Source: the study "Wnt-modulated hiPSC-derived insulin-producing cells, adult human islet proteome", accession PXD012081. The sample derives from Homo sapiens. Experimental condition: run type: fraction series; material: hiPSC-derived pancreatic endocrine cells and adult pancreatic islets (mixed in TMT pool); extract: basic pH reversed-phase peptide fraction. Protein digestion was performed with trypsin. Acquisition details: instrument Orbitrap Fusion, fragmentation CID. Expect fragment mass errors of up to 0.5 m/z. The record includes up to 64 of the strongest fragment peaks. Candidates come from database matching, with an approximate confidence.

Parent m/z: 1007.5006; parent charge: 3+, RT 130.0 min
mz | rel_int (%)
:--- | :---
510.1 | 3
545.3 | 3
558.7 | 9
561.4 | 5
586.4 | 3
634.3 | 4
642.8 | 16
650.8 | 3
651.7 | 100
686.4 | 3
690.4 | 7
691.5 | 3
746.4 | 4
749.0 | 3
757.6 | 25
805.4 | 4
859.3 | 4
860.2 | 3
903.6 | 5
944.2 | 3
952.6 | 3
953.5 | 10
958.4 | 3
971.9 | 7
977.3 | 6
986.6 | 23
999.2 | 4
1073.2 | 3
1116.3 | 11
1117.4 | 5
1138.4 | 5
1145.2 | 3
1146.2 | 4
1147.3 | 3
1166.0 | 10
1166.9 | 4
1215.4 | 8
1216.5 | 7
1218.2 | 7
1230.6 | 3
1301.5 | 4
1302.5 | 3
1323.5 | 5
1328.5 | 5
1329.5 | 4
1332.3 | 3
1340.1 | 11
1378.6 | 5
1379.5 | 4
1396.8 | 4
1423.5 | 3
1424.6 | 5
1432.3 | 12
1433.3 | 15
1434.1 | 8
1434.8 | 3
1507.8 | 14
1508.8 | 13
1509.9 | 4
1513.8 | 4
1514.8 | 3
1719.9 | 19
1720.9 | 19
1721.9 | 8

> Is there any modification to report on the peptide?
Yes. On the peptide: a TMT 6/10/11-plex tag on the N-terminus, carbamidomethylation on C4 and a TMT 6/10/11-plex tag on K21.

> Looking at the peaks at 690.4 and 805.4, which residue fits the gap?
With a residue mass of 115.0, aspartate (D) matches the gap of 115.0.

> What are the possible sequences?
(tmt)-LNEC(cam)LQEVYEPDWPGRDEANK(tmt) [99%]

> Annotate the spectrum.
561.4 y3+
690.4 y4+
805.4 y5+
651.7 y9++
1513.8 y11+
757.6 y11++
903.6 y13++
1218.2 y18++
586.4 b3+
746.4 b4+
1116.3 b7+
1378.6 b9+
1507.8 b10+
1719.9 b12+
1166.0 b17++
1230.6 b18++
558.7 y8++ or b7++
691.5 y4+ isotope
1117.4 b7+ isotope
1379.5 b9+ isotope
1508.8 b10+ isotope
1514.8 y11+ isotope
1720.9 b12+ isotope

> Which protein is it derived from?
Myc box-dependent-interacting protein 1 (BIN1, O00499), residues 82 to 102.

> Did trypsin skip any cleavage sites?
1 left uncut: after R16.

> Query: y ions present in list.
y3, y4, y5, y9, y11, y13 and y18.